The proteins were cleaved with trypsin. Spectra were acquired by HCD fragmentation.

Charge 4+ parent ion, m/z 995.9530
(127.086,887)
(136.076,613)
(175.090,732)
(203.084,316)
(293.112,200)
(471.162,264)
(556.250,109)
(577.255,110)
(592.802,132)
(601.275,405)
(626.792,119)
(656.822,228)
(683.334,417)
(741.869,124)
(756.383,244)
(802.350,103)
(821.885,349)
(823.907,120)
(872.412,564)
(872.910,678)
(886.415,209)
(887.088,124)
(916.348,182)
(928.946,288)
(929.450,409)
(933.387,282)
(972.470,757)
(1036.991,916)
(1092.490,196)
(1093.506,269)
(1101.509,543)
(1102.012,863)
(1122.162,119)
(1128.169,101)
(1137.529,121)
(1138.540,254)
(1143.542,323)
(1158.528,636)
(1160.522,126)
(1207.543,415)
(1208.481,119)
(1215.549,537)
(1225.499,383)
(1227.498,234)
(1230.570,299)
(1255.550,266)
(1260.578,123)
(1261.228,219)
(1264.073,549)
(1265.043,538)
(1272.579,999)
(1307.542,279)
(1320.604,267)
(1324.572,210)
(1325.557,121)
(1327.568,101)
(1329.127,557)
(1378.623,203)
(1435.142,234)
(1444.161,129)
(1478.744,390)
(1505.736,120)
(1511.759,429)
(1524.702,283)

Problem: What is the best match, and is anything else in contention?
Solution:
1) AMNGNLSNMYEVLNNNEESLTC[+57.0215]GIEQHTGENVSRR, 99%

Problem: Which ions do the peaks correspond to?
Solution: {"1272.579": "y22(2+)", "1036.991": "y18(2+)", "1102.012": "y19(2+) iso1", "972.470": "y17(2+)", "175.090": "a2", "872.910": "y15(2+) iso1", "1158.528": "y20(2+)", "136.076": "immonium Y", "872.412": "y15(2+)", "1329.127": "y23(2+)", "1264.073": "y22-17(2+)", "1101.509": "y19(2+)", "1215.549": "y21(2+)", "929.450": "y16(2+) iso1", "601.275": "b6", "1225.499": "b11", "821.885": "y14(2+)", "203.084": "b2", "928.946": "y16(2+)", "1524.702": "y26(2+)", "933.387": "b9", "1307.542": "b12-17", "1320.604": "y23-17(2+)", "471.162": "b5-17", "656.822": "y11(2+)", "1324.572": "b12", "886.415": "y23(3+)", "293.112": "int. YE", "1092.490": "y19-18(2+)", "916.348": "b9-17", "741.869": "y13(2+)", "1208.481": "b11-17", "802.350": "b8"}

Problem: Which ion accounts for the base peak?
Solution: Peak at m/z 1272.579, assigned y22(2+): the last 22 residues (NNNEESLTCGIEQHTGENVSRR), charge 2+.

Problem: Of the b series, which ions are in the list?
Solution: b2, b6, b8, b9, b11 and b12.

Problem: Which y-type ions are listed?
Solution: y11, y13, y14, y15, y16, y17, y18, y19, y20, y21, y22, y23 and y26.

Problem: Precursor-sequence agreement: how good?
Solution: By calculation the m/z is 995.9535, which means an error of -0.5 ppm.